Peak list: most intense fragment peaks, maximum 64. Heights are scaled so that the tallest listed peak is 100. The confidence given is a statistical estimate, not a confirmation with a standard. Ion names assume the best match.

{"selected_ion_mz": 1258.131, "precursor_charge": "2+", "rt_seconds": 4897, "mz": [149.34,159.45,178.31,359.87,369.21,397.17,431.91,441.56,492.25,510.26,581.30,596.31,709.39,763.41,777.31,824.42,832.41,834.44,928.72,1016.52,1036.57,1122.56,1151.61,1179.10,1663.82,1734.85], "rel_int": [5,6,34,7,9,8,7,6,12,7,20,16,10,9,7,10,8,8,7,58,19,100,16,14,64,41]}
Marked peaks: y5 596.31, y6 709.39, y7 824.42, y9 1036.57, y10 1151.61, y15 1663.82, y15^2 832.41, y16 1734.85, y19^2 1016.52, y21^2 1122.56, y22^2 1179.10, b4 369.21, b6 581.30, y4-NH3 492.25, b8-H2O 763.41, b9-H2O 834.44, int PDPS 397.17
Best candidate: ASIPDPSIAPTANEDLVDISSQFK
Probability: 99%
Runners-up: none close
Chemical formula: C110H175N27O40; Monoisotopic mass: 2514.2490 Da; Cleavages seen: 12 of 23; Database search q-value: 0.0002; Neutral mass: 2514.247 Da; Order not shown by the fragments: A1-S2, S7-I8, P10-E14, L16-V17, S20-K24

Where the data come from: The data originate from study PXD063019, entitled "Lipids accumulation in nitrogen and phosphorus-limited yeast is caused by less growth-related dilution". The study covers Yarrowia lipolytica and Rhodotorula toruloides. Recorded for this sample: strain: IFO0880; material: cells; method: label-free data-dependent acquisition, Orbitrap Fusion Lumos. Digestion enzyme: trypsin. Which fragmentation method? HCD.